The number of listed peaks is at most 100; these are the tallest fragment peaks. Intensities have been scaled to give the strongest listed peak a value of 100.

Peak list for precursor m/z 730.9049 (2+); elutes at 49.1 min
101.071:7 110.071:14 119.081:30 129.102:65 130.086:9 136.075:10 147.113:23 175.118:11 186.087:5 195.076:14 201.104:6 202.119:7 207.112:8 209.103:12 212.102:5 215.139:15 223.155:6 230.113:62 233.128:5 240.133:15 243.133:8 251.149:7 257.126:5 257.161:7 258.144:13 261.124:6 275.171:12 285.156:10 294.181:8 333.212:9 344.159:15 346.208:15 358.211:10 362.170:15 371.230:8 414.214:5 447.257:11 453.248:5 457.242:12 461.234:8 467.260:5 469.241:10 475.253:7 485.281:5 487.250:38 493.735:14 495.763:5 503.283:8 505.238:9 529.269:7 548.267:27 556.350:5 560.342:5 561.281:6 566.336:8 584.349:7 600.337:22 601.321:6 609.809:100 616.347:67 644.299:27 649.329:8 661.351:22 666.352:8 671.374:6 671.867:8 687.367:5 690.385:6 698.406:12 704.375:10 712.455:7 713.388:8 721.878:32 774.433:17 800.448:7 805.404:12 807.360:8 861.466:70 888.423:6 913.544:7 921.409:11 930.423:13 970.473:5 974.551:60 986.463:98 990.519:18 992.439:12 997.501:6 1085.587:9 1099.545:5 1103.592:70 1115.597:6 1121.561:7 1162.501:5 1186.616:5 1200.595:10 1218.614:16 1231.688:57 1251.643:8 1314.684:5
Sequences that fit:
1. TQKEISLLSDAQK [almost certain]
Explained intensity: 49% | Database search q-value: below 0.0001 | Order not shown by the fragments: T1-Q2
Fragment ions: 147.113 -> y1, 275.171 -> y2, 346.208 -> y3, 461.234 -> y4, 548.267 -> y5, 661.351 -> y6, 774.433 -> y7, 861.466 -> y8, 974.551 -> y9, 1103.592 -> y10, 1231.688 -> y11, 616.347 -> y11^2+, 230.113 -> b2, 358.211 -> b3, 487.250 -> b4, 600.337 -> b5, 687.367 -> b6, 800.448 -> b7, 1115.597 -> b10, 1314.684 -> b12, 129.102 -> y1-18, 130.086 -> y1-17, 257.161 -> y2-18, 258.144 -> y2-17, 1085.587 -> y10-18, 671.374 -> y12-18^2+, 671.867 -> y12-17^2+, 212.102 -> b2-18, 469.241 -> b4-18, 649.329 -> b12-17^2+, 202.119 -> a2, 215.139 -> internal-EI-28, 243.133 -> internal-EI, 371.230 -> internal-KEI, 101.071 -> Imm-Q

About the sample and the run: enzyme=trypsin. Setup: Orbitrap Exploris 480, HCD.